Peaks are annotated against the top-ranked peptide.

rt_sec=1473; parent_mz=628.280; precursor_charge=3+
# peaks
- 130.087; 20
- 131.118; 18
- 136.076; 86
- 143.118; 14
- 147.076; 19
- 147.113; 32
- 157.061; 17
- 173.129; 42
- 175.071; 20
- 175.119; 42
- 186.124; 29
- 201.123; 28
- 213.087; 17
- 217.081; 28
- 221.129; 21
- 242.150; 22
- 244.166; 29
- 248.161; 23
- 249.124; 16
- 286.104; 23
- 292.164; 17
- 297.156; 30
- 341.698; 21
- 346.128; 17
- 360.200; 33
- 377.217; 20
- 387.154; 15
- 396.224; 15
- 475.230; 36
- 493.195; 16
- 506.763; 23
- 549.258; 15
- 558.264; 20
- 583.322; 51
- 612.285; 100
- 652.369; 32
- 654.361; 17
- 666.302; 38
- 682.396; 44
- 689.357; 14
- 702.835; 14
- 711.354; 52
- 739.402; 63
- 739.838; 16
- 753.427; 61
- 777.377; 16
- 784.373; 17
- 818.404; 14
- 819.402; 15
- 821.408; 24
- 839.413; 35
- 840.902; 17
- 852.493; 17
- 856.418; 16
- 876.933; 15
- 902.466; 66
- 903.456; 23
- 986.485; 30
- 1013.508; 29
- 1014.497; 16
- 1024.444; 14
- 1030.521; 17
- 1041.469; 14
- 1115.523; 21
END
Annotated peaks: 147.076 is a2, 157.061 is b2-18, 175.071 is b2, 175.119 is y1, 286.104 is b3-18, 360.200 is y3, 387.154 is b4-18, 475.230 is y4, 493.195 is internal-FSEE, 549.258 is y9-18^2, 558.264 is y9^2, 612.285 is y5, 666.302 is y11^2, 711.354 is y6, 739.838 is y12^2, 821.408 is y7-18, 839.413 is y7, 986.485 is y8, 1115.523 is y9
Putative peptide: SSETFSEEFQVHDANR (high)
PTMs: none; Explained intensity: 33%; Cleavages seen: 11 of 15; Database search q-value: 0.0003; Precursor neutral mass: 1881.818 Da

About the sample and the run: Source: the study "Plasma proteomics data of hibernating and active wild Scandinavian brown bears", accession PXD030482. This sample is of Ursus arctos arctos origin. Proteins were proteolysed with trypsin. Mass spectrometer Q Exactive HF, fragmentation HCD.